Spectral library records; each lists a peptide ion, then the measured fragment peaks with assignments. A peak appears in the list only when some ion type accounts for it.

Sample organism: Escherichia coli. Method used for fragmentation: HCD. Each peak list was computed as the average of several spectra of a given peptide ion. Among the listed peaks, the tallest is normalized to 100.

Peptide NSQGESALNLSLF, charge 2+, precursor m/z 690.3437
101.071 ... 29 <imm. Q>
120.081 ... 100 <imm. F>
166.086 ... 62 <y(1)>
174.087 ... 13 <a(2)>
202.082 ... 15 <b(2)>
279.170 ... 36 <y(2)>
296.197 ... 9 <internal-LSL-H2O>
314.207 ... 62 <internal-LSL>
330.141 ... 9 <b(3)>
516.204 ... 7 <b(5)>
656.262 ... 11 <b(7)-H2O>
657.250 ... 7 <b(7)-NH3>
674.274 ... 18 <b(7)>
770.333 ... 9 <b(8)-NH3>
787.358 ... 8 <b(8)>
901.398 ... 16 <b(9)>
1083.504 ... 7 <b(11)-H2O>
Estimated confidence: 99%

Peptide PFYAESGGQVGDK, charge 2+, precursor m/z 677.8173
101.071 ... 6 <imm. Q>
120.081 ... 16 <imm. F>
129.102 ... 11 <y(1)-H2O>
130.087 ... 5 <y(1)-NH3>
136.076 ... 22 <imm. Y>
147.113 ... 10 <y(1)>
186.088 ... 3 <internal-GQ>
207.113 ... 4 <internal-YA-CO>
217.133 ... 100 <a(2)>
235.108 ... 4 <internal-YA>
243.109 ... 2 <internal-GGQ>
245.128 ... 69 <b(2)>
283.142 ... 11 <internal-FY-CO>
288.119 ... 4 <internal-AES>
311.138 ... 3 <internal-FY>
319.161 ... 15 <y(3)>
330.141 ... 4 <internal-SGGQ>
408.191 ... 19 <b(3)>
418.229 ... 13 <y(4)>
465.216 ... 29 <y(10)-H2O(2+)>
479.229 ... 7 <b(4)>
603.310 ... 3 <y(6)>
660.332 ... 14 <y(7)>
747.362 ... 25 <y(8)>
858.396 ... 5 <y(9)-H2O>
876.404 ... 18 <y(9)>
947.442 ... 29 <y(10)>
1110.505 ... 33 <y(11)>
1257.575 ... 8 <y(12)>
Estimated confidence: 99%

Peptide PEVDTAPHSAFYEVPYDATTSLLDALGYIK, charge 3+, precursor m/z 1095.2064
227.103 ... 45 <b(2)>
233.129 ... 31 <internal-PY-CO>
260.197 ... 10 <y(2)>
261.124 ... 20 <internal-PY>
293.113 ... 8 <internal-YE>
326.171 ... 19 <b(3)>
376.151 ... 55 <internal-PYD>
423.261 ... 5 <y(3)>
441.199 ... 22 <b(4)>
447.189 ... 27 <internal-PYDA>
480.282 ... 25 <y(4)>
503.233 ... 6 <b(10)(2+)>
548.236 ... 13 <internal-PYDAT>
576.769 ... 9 <b(11)(2+)>
593.368 ... 11 <y(5)>
595.271 ... 6 <b(6)-H2O>
658.303 ... 8 <b(12)(2+)>
664.404 ... 27 <y(6)>
722.822 ... 39 <b(13)(2+)>
772.355 ... 12 <b(14)(2+)>
779.432 ... 29 <y(7)>
847.395 ... 9 <b(8)>
870.956 ... 15 <y(16)(2+)>
892.516 ... 35 <y(8)>
934.433 ... 10 <b(9)>
1092.632 ... 38 <y(10)>
1152.535 ... 16 <b(11)>
1193.680 ... 38 <y(11)>
1294.725 ... 37 <y(12)>
1315.593 ... 12 <b(12)>
1365.768 ... 22 <y(13)>
1444.637 ... 48 <b(13)>
1480.790 ... 26 <y(14)>
1515.720 ... 10 <a(14)>
1543.708 ... 100 <b(14)>
1643.852 ... 14 <y(15)>
1723.887 ... 4 <y(16)-NH3>
1740.906 ... 87 <y(16)>
Estimated confidence: 99%